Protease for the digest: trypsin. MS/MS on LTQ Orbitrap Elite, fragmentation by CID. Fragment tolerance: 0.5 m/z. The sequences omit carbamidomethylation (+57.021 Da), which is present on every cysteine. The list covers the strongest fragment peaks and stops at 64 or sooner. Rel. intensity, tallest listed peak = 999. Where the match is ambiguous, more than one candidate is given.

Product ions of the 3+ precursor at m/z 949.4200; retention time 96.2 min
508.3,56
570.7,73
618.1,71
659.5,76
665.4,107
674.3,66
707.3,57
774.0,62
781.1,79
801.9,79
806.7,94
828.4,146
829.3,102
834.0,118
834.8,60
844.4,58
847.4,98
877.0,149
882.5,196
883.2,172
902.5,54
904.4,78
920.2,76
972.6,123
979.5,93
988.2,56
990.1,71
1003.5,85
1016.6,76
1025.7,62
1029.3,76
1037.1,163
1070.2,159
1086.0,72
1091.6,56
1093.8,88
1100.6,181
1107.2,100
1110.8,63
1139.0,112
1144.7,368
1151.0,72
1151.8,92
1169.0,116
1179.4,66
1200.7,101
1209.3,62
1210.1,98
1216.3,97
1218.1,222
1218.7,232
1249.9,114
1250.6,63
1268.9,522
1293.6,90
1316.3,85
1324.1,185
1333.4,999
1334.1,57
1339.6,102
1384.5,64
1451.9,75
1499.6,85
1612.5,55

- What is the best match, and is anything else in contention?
  ELSSFIDKGQELCADYSENTFTEY, firm

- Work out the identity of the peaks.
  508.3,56 ?
570.7,73 ?
618.1,71 ?
659.5,76 ?
665.4,107 b12-H2O++
674.3,66 b12++
707.3,57 ?
774.0,62 ?
781.1,79 ?
801.9,79 ?
806.7,94 ?
828.4,146 ?
829.3,102 ?
834.0,118 ?
834.8,60 ?
844.4,58 ?
847.4,98 b15++
877.0,149 ?
882.5,196 ?
883.2,172 ?
902.5,54 b8-H2O
904.4,78 ?
920.2,76 ?
972.6,123 b17++
979.5,93 ?
988.2,56 ?
990.1,71 ?
1003.5,85 ?
1016.6,76 ?
1025.7,62 ?
1029.3,76 ?
1037.1,163 b18++
1070.2,159 ?
1086.0,72 ?
1091.6,56 ?
1093.8,88 b19++
1100.6,181 ?
1107.2,100 ?
1110.8,63 ?
1139.0,112 ?
1144.7,368 b20++
1151.0,72 ?
1151.8,92 ?
1169.0,116 ?
1179.4,66 ?
1200.7,101 ?
1209.3,62 ?
1210.1,98 ?
1216.3,97 ?
1218.1,222 b21++
1218.7,232 ?
1249.9,114 ?
1250.6,63 ?
1268.9,522 b22++
1293.6,90 y22-H2O++
1316.3,85 ?
1324.1,185 b23-H2O++
1333.4,999 b23++
1334.1,57 ?
1339.6,102 y11
1384.5,64 ?
1451.9,75 ?
1499.6,85 y12
1612.5,55 y13

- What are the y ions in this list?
  y11, y12 and y13.